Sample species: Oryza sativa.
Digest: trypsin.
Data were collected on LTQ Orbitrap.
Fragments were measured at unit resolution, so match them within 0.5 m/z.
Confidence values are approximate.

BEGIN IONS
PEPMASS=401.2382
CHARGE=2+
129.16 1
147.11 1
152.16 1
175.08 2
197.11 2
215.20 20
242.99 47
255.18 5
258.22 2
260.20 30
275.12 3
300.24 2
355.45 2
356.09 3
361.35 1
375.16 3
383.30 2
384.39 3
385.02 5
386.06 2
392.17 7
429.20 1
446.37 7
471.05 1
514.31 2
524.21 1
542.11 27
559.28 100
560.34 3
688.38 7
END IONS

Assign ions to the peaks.
260.20 (y2), 375.16 (y3), 446.37 (y4), 559.28 (y5), 242.99 (b2), 356.09 (b3), 542.11 (b5), 215.20 (a2), 392.17 (parent-H2O²⁺), 560.34 (y5 isotope)

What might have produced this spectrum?
1) ELLADIK: probable